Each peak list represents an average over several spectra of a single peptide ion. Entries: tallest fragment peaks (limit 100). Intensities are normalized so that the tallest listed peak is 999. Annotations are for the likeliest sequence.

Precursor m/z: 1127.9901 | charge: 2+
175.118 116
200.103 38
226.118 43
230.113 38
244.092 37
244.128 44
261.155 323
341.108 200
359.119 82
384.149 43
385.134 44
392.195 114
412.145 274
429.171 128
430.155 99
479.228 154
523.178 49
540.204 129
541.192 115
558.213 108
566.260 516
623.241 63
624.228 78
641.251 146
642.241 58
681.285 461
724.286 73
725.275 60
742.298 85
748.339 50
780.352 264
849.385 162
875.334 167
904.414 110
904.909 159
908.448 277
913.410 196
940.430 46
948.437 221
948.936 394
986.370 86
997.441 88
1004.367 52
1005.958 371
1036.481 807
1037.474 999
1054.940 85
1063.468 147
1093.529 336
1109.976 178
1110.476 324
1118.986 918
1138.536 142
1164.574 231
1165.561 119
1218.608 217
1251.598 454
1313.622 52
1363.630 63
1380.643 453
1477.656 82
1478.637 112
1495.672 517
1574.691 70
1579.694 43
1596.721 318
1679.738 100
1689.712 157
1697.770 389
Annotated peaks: 261.155 -> y2; 392.195 -> y3; 479.228 -> y4; 566.260 -> y5; 681.285 -> y6; 780.352 -> y7; 908.448 -> y8; 1093.529 -> y10; 1164.574 -> y11; 1251.598 -> y12; 1380.643 -> y13; 1495.672 -> y14; 748.339 -> y14^2+; 1596.721 -> y15; 1697.770 -> y16; 849.385 -> y16^2+; 913.410 -> y17^2+; 948.936 -> y18^2+; 1005.958 -> y19^2+; 1063.468 -> y20^2+; 359.119 -> b3; 430.155 -> b4; 558.213 -> b5; 875.334 -> b8; 1004.367 -> b9; 1574.691 -> b15; 1689.712 -> b16; 1054.940 -> b20^2+; 244.128 -> y2-NH3; 1363.630 -> y13-NH3; 1477.656 -> y14-H2O; 1478.637 -> y14-NH3; 1579.694 -> y15-NH3; 1679.738 -> y16-H2O; 904.414 -> y17-H2O^2+; 904.909 -> y17-NH3^2+; 940.430 -> y18-NH3^2+; 997.441 -> y19-NH3^2+; 341.108 -> b3-H2O; 412.145 -> b4-H2O; 540.204 -> b5-H2O; 541.192 -> b5-NH3; 641.251 -> b6-H2O; 642.241 -> b6-NH3; 742.298 -> b7-H2O; 986.370 -> b9-H2O; 1118.986 -> parent-H2O^2+; 200.103 -> int AQ; 230.113 -> int QT; 429.171 -> int N[Deamidated]NAQ; 1165.561 -> y11 isotope
Putative peptide: EN[Deamidated]NAQTTN[Deamidated]ESAGQKVDSSMNK, likely / ENN[Deamidated]AQTTN[Deamidated]ESAGQKVDSSMNK, unlikely

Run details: Organism(s): Escherichia coli. Fragmentation was carried out by HCD.